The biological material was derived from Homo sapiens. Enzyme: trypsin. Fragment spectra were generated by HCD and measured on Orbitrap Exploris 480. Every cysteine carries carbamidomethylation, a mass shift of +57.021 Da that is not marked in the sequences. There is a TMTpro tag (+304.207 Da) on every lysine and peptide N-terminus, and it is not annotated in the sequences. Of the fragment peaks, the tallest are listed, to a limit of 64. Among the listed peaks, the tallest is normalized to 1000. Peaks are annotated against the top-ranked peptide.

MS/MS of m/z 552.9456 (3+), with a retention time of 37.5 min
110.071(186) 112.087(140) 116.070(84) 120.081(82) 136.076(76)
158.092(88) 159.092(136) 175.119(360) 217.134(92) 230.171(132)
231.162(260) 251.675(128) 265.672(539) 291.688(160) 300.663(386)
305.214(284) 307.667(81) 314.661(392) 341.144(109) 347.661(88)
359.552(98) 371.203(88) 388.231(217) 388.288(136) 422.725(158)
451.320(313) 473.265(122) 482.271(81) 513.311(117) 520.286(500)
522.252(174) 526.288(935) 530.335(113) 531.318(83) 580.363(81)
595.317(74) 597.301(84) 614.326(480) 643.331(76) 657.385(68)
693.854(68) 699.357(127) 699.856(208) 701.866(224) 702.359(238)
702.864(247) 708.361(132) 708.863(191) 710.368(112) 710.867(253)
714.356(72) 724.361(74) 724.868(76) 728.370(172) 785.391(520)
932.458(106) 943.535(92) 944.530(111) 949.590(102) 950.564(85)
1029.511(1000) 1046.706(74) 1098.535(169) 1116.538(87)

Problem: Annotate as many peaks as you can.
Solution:
y1+ +R	175.119
y3+ +NV	388.231
y5+ +PE	614.326
y5++	307.667
y6+ +N	728.370
y7+ +G	785.391
y8+ +F	932.458
y9+ +P	1029.511
b1++ +R	231.162
b2++ +S[Phospho]	314.661
b6++	522.252
y1-NH3+	158.092
y3-NH3+	371.203
y5-NH3+	597.301
y10-H3PO4+	1098.535
b2-H3PO4+	530.335
b2-H3PO4++	265.672
b6-H3PO4++	473.265
b9-H3PO4++	643.331
precursor-H3PO4+++	520.286
int. NPE	341.144
imm R-NH3	112.087
imm F	120.081
cleaved tag	305.214

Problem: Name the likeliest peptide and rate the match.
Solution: RS[Phospho]PFGNPENVR, probability 99%

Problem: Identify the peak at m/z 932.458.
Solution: mz=932.458; ion=y8+; description=the last 8 residues (FGNPENVR), charge 1+